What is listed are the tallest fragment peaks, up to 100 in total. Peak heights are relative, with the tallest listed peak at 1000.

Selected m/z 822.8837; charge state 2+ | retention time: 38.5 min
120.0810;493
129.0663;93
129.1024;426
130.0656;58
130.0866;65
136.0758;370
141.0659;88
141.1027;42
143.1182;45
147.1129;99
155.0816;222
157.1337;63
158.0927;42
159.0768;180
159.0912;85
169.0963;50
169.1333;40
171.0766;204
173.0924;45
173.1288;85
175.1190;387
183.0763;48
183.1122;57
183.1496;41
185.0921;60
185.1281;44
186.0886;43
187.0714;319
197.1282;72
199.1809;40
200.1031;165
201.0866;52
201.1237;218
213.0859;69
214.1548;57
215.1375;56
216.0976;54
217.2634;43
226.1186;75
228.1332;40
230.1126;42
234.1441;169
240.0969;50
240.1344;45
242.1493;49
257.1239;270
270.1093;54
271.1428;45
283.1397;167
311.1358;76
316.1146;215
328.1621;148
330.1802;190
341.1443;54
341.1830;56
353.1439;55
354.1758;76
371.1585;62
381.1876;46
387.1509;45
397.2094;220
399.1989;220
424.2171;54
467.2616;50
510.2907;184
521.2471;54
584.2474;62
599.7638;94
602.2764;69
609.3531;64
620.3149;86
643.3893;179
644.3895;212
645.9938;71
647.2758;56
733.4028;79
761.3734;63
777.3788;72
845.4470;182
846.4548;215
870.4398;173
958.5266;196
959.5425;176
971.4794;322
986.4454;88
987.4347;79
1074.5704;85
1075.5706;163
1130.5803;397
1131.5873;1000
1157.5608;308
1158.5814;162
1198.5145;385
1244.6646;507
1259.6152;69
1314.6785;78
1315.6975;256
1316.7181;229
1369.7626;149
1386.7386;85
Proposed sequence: GEEATWTC(+57.02)TVLYSK - almost certain
Modifications: carbamidomethylation on C8; Calculated monoisotopic mass: 1643.7501 Da; Precursor mass error: +1.7 ppm; Matched intensity: 23%; Organism: Homo sapiens; Observed mass: 1643.753 Da; Order not fixed by the main ion series: G1-E2, C8-T9
Matched peaks: 147.1129 y1, 234.1441 y2, 397.2094 y3, 510.2907 y4, 609.3531 y5, 870.4398 y7, 971.4794 y8, 1157.5608 y9, 187.0714 b2, 316.1146 b3, 387.1509 b4, 129.1024 y1-H2O, 130.0866 y1-NH3, 159.0768 a2, 136.0758 imm Y, 159.0912 imm W

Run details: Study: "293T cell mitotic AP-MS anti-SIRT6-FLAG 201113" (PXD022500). Species of origin: Homo sapiens. Experimental condition: strain: HEK293T; material: cells; treatment: paclitaxel (mitotic arrest); time: mitosis; medium: DMEM with 10% fetal bovine serum; extract: anti-FLAG immunoprecipitation, in-gel digest. The proteins underwent trypsin digestion. The fragmentation method was HCD, and the measurements were made on Q Exactive HF.